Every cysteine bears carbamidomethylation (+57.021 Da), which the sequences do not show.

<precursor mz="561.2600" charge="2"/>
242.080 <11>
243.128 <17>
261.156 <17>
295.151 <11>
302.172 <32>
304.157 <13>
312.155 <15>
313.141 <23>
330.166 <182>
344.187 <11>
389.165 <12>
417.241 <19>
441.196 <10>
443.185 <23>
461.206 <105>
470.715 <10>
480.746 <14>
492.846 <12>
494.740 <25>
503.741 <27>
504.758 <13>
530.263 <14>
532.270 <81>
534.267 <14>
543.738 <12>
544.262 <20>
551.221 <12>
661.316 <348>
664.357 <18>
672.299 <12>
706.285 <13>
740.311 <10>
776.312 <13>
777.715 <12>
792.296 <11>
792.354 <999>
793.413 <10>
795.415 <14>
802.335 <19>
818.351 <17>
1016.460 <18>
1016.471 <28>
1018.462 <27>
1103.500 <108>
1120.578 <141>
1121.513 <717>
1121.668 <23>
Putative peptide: DK[hydroxyisobutyryl]MEDIER
Posterior probability: 0.90
Not ruled out: none
Elemental formula: C45H76N12O19S | Explained intensity: 79% | Backbone bonds with an ion: 6 of 7 | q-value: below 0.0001 | Protein: Structural maintenance of chromosomes protein 3 (Smc3, Q9CW03) | Location: 265-272 | Organism: Mus musculus | Stretches of unproven order: E7-R8
Annotated peaks:
y6	792.354
parent	1121.513
y5	661.316
b2	330.166
b3	461.206
y4	532.270
a2	302.172
y7(2+)	503.741
y7-H2O(2+)	494.740
b2-NH3	313.141
y3	417.241
b6	818.351
b2-H2O	312.155
y2	304.157

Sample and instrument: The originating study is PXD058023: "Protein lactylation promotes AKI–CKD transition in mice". Material from Mus musculus was analysed. The sample: material: kidney. Proteins were cut into peptides with trypsin. Instrument of acquisition: timsTOF Pro. The peak lists were processed by MaxQuant, which moves fragments of known charge to their 1+ m/z.